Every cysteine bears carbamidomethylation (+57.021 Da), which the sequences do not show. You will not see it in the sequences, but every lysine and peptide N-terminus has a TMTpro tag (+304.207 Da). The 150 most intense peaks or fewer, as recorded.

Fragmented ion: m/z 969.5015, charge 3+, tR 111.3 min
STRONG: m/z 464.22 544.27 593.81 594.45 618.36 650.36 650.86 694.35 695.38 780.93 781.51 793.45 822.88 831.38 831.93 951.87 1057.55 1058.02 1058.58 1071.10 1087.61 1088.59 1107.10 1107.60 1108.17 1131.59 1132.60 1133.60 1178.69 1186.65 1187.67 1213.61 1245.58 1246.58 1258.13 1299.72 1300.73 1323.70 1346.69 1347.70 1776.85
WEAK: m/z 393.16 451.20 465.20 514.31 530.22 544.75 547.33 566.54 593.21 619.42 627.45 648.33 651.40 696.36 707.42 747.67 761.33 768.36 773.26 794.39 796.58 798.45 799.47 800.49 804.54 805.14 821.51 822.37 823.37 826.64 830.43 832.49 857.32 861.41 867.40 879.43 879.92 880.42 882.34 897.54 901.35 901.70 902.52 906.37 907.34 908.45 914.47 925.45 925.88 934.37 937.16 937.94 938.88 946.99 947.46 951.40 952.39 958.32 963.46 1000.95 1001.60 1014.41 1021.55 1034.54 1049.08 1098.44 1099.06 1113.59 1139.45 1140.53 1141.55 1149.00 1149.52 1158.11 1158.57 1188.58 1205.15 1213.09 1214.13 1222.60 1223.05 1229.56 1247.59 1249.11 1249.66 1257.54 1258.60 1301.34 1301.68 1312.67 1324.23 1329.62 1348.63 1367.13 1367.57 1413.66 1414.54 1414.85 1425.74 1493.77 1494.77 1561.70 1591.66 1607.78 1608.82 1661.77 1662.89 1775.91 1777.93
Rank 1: ELAPDAWVINFTNPAGLVTEAMSR (very strong)
Chemical formula: C124[13C]7H205N31[15N]2O39S | Monoisotopic mass: 2905.4969 Da | Precursor error: -4.9 ppm | Explained intensity: 43% | Cleavages seen: 17 of 23 | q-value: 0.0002
Peaks accounted for: 393.16 y3, 464.22 y4, 465.20 y4 isotope, 547.33 b2, 593.21 y5, 593.81 b8++, 618.36 b3, 619.42 b3 isotope, 694.35 y6, 695.38 y6 isotope, 780.93 b11++, 793.45 y7, 794.39 y7 isotope, 804.54 y15++, 830.43 b5, 831.93 b12++, 963.46 y9, 1034.54 y10, 1058.02 b17++, 1087.61 b7, 1107.10 b18++, 1113.59 y11-H2O, 1131.59 y11, 1132.60 y11 isotope, 1186.65 b8, 1187.67 b8 isotope, 1245.58 y12, 1246.58 y12 isotope, 1258.13 b21++, 1299.72 b9, 1300.73 b9 isotope, 1346.69 y13, 1413.66 b10, 1414.54 b10 isotope, 1493.77 y14, 1494.77 y14 isotope, 1607.78 y15, 1775.91 b13, 1776.85 b13 isotope

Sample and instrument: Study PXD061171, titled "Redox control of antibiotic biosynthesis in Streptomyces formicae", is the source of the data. The biological material was derived from Streptomyces formicae. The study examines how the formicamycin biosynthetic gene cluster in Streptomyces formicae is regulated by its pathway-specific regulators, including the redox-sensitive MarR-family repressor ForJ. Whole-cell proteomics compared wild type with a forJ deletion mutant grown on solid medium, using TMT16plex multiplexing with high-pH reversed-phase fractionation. Sample conditions: material: whole-cell biomass; medium: SFM agar; time: 5 days growth. Proteins were cut into peptides with trypsin. Spectra were acquired by CID fragmentation; the instrument was Orbitrap Eclipse. The fragment scans are low resolution (about ±0.5 m/z).